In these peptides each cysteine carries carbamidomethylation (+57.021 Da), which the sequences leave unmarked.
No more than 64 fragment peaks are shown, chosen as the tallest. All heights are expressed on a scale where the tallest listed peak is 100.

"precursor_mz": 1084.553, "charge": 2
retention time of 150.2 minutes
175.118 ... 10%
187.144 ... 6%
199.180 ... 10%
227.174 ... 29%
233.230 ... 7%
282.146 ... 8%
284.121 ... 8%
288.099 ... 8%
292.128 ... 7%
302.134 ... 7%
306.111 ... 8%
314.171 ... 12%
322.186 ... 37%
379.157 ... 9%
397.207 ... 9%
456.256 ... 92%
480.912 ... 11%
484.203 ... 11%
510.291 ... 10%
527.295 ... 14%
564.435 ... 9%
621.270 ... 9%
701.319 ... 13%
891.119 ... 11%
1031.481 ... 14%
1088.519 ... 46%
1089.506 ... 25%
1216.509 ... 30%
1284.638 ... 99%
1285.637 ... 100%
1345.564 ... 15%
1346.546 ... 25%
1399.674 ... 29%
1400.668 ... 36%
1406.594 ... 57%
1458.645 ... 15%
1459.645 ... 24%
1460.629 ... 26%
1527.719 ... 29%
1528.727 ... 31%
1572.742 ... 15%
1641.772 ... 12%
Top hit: ILAETIQDPVGPEFMAPPSR
ID confidence: 90%
Mods: none
Formula: C97H154N24O30S
Explained intensity: 60%
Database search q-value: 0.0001
Neutral mass: 2167.091 Da
Matched peaks: [(175.118, "y1"), (199.180, "a2"), (227.174, "b2"), (282.146, "internal PPS"), (284.121, "internal GPE"), (302.134, "internal AET"), (314.171, "internal LAE"), (456.256, "y4"), (510.291, "b5-18"), (527.295, "y5"), (1031.481, "y9"), (1088.519, "y10"), (1284.638, "y12"), (1285.637, "y12 13C"), (1399.674, "y13"), (1400.668, "y13 13C"), (1527.719, "y14"), (1528.727, "y14 13C")]

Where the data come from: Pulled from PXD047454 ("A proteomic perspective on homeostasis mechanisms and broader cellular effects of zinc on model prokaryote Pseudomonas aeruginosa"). This one is from Pseudomonas aeruginosa PAO1. The sample: material: cells; medium: M9 minimal medium; time: 16 h (mid-log phase). The proteins had been digested by trypsin. Spectrometer: Q Exactive.